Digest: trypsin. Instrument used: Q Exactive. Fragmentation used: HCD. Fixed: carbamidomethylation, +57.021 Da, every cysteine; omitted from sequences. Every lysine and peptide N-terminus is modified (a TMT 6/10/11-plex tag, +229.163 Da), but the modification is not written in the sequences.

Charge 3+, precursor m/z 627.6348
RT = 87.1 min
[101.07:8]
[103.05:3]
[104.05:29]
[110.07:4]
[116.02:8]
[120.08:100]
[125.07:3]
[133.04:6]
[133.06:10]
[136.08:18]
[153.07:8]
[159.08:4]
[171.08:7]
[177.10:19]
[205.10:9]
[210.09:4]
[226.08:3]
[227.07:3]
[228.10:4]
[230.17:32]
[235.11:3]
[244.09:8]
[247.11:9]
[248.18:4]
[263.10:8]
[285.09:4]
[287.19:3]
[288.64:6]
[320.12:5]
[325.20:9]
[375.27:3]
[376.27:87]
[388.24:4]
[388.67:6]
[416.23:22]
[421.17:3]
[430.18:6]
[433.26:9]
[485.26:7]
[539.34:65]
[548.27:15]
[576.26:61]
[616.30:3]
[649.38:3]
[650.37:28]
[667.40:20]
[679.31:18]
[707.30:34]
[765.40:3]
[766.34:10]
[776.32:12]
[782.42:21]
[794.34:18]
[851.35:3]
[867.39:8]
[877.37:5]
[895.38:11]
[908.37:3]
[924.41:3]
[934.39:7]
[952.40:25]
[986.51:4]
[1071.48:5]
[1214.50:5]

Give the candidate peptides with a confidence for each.
GECMSTGFDQYK
Match probability: 0.99

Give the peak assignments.
101.07: Imm-Q, 104.05: Imm-M, 120.08: Imm-F, 133.04: Imm-C(cam), 136.08: Imm-Y, 159.08: int. TG, 177.10: int. GF-CO, 205.10: int. GF, 230.17: intact tag, 235.11: int. FD-CO, 244.09: int. DQ, 263.10: int. FD, 287.19: b1, 320.12: int. GFD, 376.27: y1, 388.24: a2, 416.23: b2, 421.17: int. TGFD, 539.34: y2, 548.27: a3, 576.26: b3, 649.38: y3-H2O, 650.37: y3-NH3, 667.40: y3, 679.31: a4, 707.30: b4, 765.40: y4-NH3, 766.34: a5, 776.32: b5-H2O, 782.42: y4, 794.34: b5, 867.39: a6, 877.37: b6-H2O, 895.38: b6, 924.41: a7, 934.39: b7-H2O, 952.40: b7, 986.51: y6, 1214.50: b9

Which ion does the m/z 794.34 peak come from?
m/z 794.34, ion b5, the first 5 residues (GECMS), charge 1+.

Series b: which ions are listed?
b1, b2, b3, b4, b5, b6, b7 and b9.

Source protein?
Prostaglandin G/H synthase 2 (Ptgs2, Q05769), residues 30 to 41.